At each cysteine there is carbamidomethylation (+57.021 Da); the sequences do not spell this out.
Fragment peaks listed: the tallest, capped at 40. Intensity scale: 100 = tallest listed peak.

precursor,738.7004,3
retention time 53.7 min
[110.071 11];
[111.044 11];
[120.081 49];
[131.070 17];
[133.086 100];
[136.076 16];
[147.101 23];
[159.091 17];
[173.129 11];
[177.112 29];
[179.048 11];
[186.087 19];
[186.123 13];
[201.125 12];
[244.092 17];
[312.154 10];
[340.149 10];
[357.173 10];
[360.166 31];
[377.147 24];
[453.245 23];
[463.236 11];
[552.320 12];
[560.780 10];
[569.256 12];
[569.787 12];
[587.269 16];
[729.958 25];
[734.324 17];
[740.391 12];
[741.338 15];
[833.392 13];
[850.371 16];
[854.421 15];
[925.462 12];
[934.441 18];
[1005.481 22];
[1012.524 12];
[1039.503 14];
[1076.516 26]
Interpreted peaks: 110.071 imm H | 120.081 imm F | 173.129 internal-TV-CO | 186.087 internal-AN | 201.125 internal-TV | 244.092 b2+ | 340.149 b3-NH3+ | 357.173 b3+ | 360.166 y3+ | 453.245 internal-PGLAN | 569.256 b5-H2O+ | 587.269 b5+ | 734.324 y6+ | 741.338 b7+ | 833.392 y7+ | 854.421 b8+ | 925.462 b9+ | 934.441 y8+ | 1005.481 y9+ | 1012.524 y10-CH4SO+ | 1039.503 b10+ | 1076.516 y10+
First choice: QDIETPGLANVAATVM(ox)NLHGF (98%)
Formula: C96H152N26O32S
Calculated mass: 2213.0787 Da
Precursor error: +0.3 ppm
Matched intensity: 51%
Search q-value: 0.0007
Precursor neutral mass: 2213.079 Da
Peptide ends: one end was not made by the enzyme

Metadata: Sample species: Arabidopsis thaliana. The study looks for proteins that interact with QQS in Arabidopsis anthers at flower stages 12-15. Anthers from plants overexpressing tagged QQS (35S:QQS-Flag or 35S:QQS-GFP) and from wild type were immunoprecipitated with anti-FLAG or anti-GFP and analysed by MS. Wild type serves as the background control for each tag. Conditions of this sample: material: anthers; time: flower stage 12-15; genotype: QQS overexpression (35S:QQS-Flag); extract: anti-FLAG immunoprecipitation. Digestion of the proteins employed trypsin. How were the spectra acquired? On LTQ, using HCD.